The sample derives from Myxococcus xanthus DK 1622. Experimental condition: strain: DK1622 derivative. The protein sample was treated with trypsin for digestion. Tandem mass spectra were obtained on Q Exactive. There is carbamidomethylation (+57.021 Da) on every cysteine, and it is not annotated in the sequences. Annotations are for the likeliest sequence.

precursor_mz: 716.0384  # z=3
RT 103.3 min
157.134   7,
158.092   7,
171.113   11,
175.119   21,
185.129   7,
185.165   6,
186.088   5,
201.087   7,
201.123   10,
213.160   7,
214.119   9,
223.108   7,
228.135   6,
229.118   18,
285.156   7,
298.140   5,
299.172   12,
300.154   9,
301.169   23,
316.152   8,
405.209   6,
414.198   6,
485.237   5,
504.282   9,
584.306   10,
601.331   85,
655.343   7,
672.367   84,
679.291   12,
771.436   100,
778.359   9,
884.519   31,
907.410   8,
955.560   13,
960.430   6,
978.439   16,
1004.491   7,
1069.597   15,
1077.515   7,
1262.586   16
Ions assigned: 175.12 (y1); 405.21 (y3); 504.28 (y4); 601.33 (y5); 301.17 (y5(2+)); 672.37 (y6); 771.44 (y7); 884.52 (y8); 955.56 (y9); 1069.60 (y10); 229.12 (b2); 316.15 (b3); 679.29 (b6); 778.36 (b7); 907.41 (b8); 978.44 (b9); 1077.52 (b10); 1262.59 (b12); 158.09 (y1-NH3); 584.31 (y5-NH3); 655.34 (y6-NH3); 298.14 (b3-H2O); 960.43 (b9-H2O); 201.12 (a2); 157.13 (internal-AL-CO); 171.11 (internal-AV); 185.13 (internal-AL); 185.17 (internal-LV-CO); 186.09 (internal-NA); 201.09 (internal-EA); 213.16 (internal-LV); 214.12 (internal-VN); 285.16 (internal-AVN); 299.17 (internal-NAL); 300.15 (internal-EAV); 414.20 (internal-EAVN)
Match: LDSYEAVEAVNALVAPVTER - 99%
Modifications: none
Theoretical neutral mass: 2145.0954 Da
Precursor mass error: -0.9 ppm
Bonds covered: 15 of 19
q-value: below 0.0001
Source protein: Uncharacterized protein (MXAN_3383, Q1D6Z3)
Residues: 158-177
Organism: Myxococcus xanthus
Precursor neutral mass: 2145.093 Da